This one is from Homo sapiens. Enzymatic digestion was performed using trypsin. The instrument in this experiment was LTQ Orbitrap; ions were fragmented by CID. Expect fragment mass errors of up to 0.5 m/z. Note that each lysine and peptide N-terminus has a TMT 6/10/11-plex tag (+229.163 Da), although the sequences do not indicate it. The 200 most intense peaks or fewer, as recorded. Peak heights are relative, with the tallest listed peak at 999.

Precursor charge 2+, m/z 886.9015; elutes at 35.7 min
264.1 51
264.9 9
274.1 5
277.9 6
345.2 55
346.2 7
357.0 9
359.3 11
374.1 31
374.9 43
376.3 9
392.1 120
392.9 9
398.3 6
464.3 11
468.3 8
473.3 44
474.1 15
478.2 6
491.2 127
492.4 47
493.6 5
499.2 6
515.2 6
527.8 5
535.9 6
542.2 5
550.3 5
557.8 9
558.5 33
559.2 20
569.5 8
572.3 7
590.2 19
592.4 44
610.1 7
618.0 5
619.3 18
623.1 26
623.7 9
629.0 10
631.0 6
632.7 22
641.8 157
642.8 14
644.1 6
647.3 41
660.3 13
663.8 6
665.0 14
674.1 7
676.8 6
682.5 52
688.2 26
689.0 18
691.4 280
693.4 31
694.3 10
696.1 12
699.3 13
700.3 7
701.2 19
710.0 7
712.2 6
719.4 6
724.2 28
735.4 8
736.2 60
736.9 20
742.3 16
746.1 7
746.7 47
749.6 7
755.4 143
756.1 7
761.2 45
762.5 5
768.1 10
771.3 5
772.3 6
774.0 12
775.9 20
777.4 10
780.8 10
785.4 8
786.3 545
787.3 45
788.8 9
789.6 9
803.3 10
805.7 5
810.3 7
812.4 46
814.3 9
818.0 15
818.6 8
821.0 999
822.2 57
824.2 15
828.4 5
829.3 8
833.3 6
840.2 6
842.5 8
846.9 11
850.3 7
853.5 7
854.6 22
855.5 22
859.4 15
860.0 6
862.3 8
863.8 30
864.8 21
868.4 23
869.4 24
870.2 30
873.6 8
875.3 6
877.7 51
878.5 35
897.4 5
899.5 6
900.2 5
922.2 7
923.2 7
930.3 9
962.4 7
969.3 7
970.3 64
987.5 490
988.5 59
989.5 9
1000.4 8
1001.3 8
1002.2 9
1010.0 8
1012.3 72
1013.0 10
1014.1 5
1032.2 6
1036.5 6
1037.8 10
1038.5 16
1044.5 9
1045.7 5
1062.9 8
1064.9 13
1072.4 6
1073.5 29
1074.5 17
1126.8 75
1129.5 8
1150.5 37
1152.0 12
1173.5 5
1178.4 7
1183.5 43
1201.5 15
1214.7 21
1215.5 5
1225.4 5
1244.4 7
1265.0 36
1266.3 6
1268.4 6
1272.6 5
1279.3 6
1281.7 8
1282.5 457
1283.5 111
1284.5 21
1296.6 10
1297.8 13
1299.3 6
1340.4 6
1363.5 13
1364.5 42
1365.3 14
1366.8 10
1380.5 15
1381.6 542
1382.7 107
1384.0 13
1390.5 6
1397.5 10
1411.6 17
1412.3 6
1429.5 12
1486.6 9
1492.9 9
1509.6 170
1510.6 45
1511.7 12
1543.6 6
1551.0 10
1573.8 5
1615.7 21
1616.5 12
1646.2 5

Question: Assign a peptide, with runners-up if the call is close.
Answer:
  YDDYPENGVVQMN, 99%

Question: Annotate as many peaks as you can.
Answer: 264.1 = y2, 392.1 = y3, 491.2 = y4, 647.3 = y6, 761.2 = y7, 987.5 = y9, 1150.5 = y10, 623.1 = b3, 786.3 = b4, 1012.3 = b6, 1183.5 = b8, 1282.5 = b9, 1381.6 = b10, 1509.6 = b11, 374.1 = y3-H2O, 473.3 = y4-H2O, 970.3 = y9-NH3, 1364.5 = b10-NH3, 855.5 = a5, 392.9 = y3 isotope, 474.1 = y4-H2O isotope, 492.4 = y4 isotope, 787.3 = b4 isotope, 988.5 = y9 isotope, 1283.5 = b9 isotope, 1382.7 = b10 isotope, 1510.6 = b11 isotope

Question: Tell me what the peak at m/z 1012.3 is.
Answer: m/z 1012.3 = b6; the first 6 residues (YDDYPE), charge 1+.